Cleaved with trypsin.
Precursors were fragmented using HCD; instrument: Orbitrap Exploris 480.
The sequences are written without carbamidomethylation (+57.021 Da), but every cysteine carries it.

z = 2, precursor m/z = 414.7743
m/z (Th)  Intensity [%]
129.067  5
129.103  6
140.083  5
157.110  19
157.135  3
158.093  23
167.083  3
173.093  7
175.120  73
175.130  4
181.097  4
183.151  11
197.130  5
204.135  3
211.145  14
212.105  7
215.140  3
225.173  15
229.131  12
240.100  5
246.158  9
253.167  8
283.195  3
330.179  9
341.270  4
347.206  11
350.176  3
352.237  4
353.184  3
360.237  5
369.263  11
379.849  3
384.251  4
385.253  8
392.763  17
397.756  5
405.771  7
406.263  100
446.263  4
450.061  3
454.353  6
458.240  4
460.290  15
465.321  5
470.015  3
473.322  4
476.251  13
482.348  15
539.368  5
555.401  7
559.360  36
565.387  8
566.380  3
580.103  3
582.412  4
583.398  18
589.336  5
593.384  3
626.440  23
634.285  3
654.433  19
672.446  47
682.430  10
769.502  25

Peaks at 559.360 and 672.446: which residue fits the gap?
Subtraction gives 113.086, which matches the residue mass of leucine or isoleucine (L/I) (113.084).

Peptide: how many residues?
The peptide has 7 residues.

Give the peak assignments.
157.11  y1-18
158.09  y1-17
173.09  int. TA
175.12  y1
197.13  int. IT-18
215.14  int. IT
229.13  y2-17
246.16  y2
253.17  b2-17
283.20  b5-18^2
330.18  y3-17
341.27  a3
347.21  y3
352.24  b3-17
369.26  b3
405.77  parent-18^2
406.26  parent-17^2
454.35  a4
460.29  y4
465.32  b4-17
482.35  b4
555.40  a5
559.36  y5
565.39  b5-18
583.40  b5
626.44  a6
654.43  b6
672.45  y6

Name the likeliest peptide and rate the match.
RLVITAR - very high

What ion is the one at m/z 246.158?
The ion observed at m/z 246.158 is y2. It represents the last 2 residues (AR), charge 1+.

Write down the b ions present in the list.
b3, b4, b5 and b6.

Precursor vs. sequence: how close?
Taking 414.7743 as the calculated m/z, the error equals -0.1 ppm.